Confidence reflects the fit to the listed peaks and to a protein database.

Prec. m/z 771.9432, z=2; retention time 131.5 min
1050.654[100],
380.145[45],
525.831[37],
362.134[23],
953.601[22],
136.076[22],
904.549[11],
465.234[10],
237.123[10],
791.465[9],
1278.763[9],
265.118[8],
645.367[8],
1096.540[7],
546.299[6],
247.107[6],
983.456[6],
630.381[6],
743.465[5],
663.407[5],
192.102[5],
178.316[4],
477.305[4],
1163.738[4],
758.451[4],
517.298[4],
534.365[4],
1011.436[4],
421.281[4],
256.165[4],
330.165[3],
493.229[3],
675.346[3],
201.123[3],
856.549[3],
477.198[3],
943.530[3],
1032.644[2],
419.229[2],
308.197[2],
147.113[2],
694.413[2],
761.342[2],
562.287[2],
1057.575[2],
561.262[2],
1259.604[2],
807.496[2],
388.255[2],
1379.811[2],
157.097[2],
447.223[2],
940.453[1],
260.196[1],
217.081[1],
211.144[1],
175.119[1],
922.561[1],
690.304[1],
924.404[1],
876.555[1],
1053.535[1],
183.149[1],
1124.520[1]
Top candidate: YTDLPPLLLEQIK (firm)
Monoisotopic mass: 1541.8705 Da
Neutral mass: 1541.872 Da
Cleavage: one end was not made by the enzyme
Residues whose order the peaks leave open: none
Identified fragments: 136.076 = Imm-Y | 147.113 = y1 | 183.149 = int. LP-CO | 211.144 = int. LP | 217.081 = int. TD | 237.123 = a2 | 247.107 = b2-H2O | 260.196 = y2 | 265.118 = b2 | 308.197 = int. LPP | 330.165 = int. TDL | 362.134 = b3-H2O | 380.145 = b3 | 388.255 = y3 | 421.281 = int. LPPL | 465.234 = a4 | 477.305 = y8^2+ | 493.229 = b4 | 517.298 = y4 | 525.831 = y9^2+ | 534.365 = int. PPLLL | 630.381 = y5 | 663.407 = int. PPLLLE | 694.413 = int. PLLLEQ | 743.465 = y6 | 856.549 = y7 | 953.601 = y8 | 1032.644 = y9-H2O | 1050.654 = y9 | 1163.738 = y10 | 1278.763 = y11 | 1379.811 = y12

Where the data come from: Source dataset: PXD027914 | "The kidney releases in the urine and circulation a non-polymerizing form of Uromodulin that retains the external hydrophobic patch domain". The sample: organism: Homo sapiens; method: Orbitrap Fusion Lumos, trypsin digest, EThcD. Digest: trypsin. The spectra were recorded with HCD fragmentation.